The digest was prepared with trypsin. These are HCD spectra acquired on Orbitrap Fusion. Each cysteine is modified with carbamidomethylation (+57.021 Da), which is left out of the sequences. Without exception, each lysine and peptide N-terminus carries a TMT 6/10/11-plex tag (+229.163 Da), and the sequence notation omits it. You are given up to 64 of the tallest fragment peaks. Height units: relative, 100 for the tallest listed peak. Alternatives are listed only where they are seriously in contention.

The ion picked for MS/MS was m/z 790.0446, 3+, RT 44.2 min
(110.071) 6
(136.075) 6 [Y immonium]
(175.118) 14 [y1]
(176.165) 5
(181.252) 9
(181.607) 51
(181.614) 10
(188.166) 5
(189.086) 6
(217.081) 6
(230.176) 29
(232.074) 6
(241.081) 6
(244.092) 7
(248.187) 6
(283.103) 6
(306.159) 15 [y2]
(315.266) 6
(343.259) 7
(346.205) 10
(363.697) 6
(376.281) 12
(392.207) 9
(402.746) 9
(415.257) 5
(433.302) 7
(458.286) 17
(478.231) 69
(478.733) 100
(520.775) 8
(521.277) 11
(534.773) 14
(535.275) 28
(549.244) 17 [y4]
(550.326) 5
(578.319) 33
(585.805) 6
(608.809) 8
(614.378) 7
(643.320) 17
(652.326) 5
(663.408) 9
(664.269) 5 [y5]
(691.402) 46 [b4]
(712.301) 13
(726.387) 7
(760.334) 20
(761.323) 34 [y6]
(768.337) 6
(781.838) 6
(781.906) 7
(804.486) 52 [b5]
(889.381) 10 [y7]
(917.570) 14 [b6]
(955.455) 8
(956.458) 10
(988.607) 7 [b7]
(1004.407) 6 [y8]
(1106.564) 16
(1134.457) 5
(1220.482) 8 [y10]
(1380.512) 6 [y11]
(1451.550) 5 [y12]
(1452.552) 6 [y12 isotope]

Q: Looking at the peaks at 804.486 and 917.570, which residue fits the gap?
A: The spacing comes out at 113.084. That corresponds to leucine or isoleucine (L/I), residue mass 113.084.

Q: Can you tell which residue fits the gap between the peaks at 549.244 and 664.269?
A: The step is 115.025; aspartate (D) has residue mass 115.027 and matches it.

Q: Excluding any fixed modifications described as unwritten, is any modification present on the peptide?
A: The answer is no.

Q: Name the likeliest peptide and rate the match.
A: GYQLLIACSEDQPDNEMR [99%]

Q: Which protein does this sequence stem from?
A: Catabolite repressor/activator (cra, P0ACP3), residues 91 to 108.